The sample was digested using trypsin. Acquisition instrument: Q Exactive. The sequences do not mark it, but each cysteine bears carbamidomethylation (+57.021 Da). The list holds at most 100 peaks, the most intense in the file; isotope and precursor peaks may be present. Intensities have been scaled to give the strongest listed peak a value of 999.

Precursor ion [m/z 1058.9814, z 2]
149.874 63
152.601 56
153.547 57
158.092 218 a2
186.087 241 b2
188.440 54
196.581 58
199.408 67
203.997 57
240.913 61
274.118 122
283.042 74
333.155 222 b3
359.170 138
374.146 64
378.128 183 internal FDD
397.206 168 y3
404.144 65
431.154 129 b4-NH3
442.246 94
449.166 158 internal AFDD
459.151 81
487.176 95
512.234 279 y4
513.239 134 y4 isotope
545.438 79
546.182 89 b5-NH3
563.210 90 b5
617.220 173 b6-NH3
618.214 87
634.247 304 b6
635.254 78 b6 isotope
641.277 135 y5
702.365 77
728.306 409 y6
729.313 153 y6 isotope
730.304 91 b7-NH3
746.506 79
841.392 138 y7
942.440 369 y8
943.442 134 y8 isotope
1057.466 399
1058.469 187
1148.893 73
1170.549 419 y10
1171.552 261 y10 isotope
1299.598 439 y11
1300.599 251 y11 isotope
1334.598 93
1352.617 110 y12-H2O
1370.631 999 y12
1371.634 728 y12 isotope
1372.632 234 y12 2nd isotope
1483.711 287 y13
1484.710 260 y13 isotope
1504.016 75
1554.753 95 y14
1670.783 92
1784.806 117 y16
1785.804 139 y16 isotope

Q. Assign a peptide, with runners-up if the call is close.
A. NAFDDAIAELDTLSEDSYK
Confidence: almost certain, 99%

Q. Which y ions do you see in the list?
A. y3, y4, y5, y6, y7, y8, y10, y11, y12, y13, y14 and y16.

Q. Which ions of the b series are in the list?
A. b2, b3, b5 and b6.